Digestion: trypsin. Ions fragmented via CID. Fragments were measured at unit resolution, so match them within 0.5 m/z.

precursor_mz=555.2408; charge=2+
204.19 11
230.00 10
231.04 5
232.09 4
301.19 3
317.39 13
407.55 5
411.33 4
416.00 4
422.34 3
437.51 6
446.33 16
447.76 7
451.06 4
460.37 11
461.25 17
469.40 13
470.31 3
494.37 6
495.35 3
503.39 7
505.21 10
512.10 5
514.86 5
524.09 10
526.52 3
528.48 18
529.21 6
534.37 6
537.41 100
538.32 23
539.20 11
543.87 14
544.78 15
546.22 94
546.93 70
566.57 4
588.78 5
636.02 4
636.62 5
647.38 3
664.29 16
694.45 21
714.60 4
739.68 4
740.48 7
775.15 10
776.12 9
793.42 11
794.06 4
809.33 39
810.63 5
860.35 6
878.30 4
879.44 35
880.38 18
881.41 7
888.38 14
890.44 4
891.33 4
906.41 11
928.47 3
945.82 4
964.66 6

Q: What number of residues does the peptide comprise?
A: Residue count: 10.

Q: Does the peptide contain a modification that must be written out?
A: Yes, the peptide carries oxidation on M5.

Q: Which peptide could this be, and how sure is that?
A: DGQDM[Oxidation]TELGK, 0.99

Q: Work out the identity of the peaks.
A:
ion	m/z
y2	204.19
b3	301.19
y3	317.39
y4	446.33
y8-H2O^2+	460.37
y8^2+	469.40
prec-H2O^2+	546.22
b6	664.29
y6	694.45
b7	793.42
y7	809.33
b8-H2O	888.38
b8	906.41

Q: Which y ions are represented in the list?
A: y2, y3, y4, y6, y7 and y8.

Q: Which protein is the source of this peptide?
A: Probable phosphoketolase (SAMN02745229_01966, A0A1M5Z387, Butyrivibrio fibrisolvens), residues 398 to 407.